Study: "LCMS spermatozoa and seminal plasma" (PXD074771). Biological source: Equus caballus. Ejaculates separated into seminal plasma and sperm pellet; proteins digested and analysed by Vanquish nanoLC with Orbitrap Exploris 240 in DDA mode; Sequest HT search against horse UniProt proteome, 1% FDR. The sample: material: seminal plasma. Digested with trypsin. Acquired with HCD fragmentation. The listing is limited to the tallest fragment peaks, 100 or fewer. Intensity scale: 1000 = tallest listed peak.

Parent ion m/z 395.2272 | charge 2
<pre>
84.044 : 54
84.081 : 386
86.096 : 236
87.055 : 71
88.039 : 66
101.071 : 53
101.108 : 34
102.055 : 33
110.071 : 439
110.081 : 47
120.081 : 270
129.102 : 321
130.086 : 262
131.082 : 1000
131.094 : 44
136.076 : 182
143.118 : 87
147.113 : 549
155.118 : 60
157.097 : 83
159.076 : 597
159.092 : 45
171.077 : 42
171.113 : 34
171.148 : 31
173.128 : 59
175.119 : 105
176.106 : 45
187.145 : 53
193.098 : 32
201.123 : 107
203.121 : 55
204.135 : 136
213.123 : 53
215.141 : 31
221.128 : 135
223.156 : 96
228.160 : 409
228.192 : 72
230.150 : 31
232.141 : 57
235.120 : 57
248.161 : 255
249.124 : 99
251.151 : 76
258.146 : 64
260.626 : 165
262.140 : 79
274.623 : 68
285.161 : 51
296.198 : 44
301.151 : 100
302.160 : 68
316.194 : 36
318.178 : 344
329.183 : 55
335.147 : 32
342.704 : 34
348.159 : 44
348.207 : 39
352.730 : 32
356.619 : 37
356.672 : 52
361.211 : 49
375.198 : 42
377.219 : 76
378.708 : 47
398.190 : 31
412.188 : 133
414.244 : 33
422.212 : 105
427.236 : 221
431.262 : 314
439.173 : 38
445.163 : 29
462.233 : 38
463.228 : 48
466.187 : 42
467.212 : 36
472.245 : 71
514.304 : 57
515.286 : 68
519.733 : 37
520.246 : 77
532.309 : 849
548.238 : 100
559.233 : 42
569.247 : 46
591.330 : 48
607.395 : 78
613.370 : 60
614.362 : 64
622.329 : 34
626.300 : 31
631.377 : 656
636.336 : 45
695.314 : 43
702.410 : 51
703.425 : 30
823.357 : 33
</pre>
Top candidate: SIGTLGNK
Certainty: 98%
Not ruled out: none found
PTMs: none | Chemical formula: C33H60N10O12 | Calculated mass: 788.4392 Da | Matched intensity: 33% | Cleavages seen: 6 of 7 | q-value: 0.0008 | Protein match: Coiled-coil domain containing 196 (CCDC196, F6TYV5) | Residues: 2-9 | Species: Equus caballus | Observed mass: 788.440 Da | Order not shown by the fragments: G6-N7
Assigned peaks:
imm(K-NH3): 84.081
imm(L/I): 86.096
imm(N): 87.055
imm(K): 101.108
y_1-H2O: 129.102
y_1-NH3: 130.086
y_1: 147.113
a_2: 173.128
b_2: 201.123
a_3: 230.150
b_3: 258.146
y_3-NH3: 301.151
y_3: 318.178
GTLG internal: 329.183
y_7-H2O²⁺: 342.704
y_4: 431.262
y_5-H2O: 514.304
y_5-NH3: 515.286
y_5: 532.309
y_7: 702.410